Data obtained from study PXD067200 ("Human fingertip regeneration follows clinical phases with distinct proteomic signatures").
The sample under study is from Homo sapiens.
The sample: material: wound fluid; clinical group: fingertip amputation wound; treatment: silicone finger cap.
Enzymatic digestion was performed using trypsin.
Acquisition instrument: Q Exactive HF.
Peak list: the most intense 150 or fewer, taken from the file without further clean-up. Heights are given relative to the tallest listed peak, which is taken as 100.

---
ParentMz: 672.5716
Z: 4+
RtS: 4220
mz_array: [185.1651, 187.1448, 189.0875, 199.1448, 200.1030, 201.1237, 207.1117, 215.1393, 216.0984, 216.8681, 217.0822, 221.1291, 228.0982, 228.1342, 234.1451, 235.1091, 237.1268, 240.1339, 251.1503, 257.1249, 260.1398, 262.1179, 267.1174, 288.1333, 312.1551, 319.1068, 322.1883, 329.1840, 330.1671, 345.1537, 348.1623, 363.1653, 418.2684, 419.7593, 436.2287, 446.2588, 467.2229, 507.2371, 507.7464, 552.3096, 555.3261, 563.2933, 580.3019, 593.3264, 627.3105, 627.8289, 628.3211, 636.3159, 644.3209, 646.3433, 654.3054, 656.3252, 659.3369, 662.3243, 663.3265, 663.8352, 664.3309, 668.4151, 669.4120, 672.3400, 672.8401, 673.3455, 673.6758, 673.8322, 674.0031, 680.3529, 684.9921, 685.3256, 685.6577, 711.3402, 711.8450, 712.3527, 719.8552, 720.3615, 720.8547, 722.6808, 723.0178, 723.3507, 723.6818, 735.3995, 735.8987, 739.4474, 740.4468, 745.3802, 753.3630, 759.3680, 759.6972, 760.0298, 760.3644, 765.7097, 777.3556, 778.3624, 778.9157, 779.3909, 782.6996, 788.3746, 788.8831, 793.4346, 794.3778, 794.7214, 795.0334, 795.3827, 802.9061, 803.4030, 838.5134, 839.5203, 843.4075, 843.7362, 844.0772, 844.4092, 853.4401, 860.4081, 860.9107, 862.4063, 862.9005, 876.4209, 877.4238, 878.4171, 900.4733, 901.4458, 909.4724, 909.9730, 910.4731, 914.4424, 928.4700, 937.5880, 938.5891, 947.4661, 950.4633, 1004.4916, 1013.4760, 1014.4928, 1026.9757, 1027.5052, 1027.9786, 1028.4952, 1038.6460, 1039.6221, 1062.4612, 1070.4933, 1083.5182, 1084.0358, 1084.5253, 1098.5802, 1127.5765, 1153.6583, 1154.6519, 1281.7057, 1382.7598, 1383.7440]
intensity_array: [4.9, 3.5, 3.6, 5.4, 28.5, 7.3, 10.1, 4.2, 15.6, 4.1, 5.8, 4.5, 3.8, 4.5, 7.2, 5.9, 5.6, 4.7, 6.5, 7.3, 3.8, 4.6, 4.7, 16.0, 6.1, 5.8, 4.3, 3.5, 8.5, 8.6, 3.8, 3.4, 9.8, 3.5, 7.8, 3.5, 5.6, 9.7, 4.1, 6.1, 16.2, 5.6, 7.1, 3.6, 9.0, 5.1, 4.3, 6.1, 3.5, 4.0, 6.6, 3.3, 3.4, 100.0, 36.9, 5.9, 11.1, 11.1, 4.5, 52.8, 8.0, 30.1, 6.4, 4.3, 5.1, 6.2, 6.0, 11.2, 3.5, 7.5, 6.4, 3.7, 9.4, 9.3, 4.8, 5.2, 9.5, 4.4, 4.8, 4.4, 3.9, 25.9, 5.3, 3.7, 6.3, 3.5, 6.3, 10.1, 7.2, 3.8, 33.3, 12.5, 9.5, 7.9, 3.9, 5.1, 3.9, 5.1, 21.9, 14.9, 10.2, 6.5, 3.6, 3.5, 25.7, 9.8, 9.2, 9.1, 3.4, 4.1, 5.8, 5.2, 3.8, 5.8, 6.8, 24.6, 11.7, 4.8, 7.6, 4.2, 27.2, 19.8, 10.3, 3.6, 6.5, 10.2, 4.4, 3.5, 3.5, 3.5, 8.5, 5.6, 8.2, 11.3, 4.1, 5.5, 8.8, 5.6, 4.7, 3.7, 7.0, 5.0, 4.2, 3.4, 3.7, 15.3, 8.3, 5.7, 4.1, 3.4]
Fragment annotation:
m/z 322.1883: y2
m/z 436.2287: y3
m/z 662.3243: y5
m/z 777.3556: y6
m/z 876.4209: y7
m/z 1013.4760: y8
m/z 507.2371: y8^2
m/z 794.3778: y12^2
m/z 862.9005: y13^2
m/z 685.3256: y16^3
m/z 1084.0358: y17^2
m/z 723.0178: y17^3
m/z 644.3209: y5-H2O
m/z 288.1333: b3-H2O
m/z 1083.5182: b10-NH3
m/z 312.1551: internal VDP
m/z 329.1840: internal SQL
m/z 330.1671: internal LSE
m/z 363.1653: internal FSQ
m/z 467.2229: internal SELH
m/z 663.3265: y5+i
m/z 664.3309: y5+2i
m/z 685.6577: y16^3+i
m/z 723.3507: y17^3+i
m/z 723.6818: y17^3+2i
m/z 778.3624: y6+i
m/z 877.4238: y7+i
m/z 1084.5253: b10-NH3+i
Ranking:
- GTFSQLSELHC(+57.02)DK(+58.01)LHVDPENFR (0.35)
- another sequence or form (0.65)
Precursor neutral mass: 2686.257 Da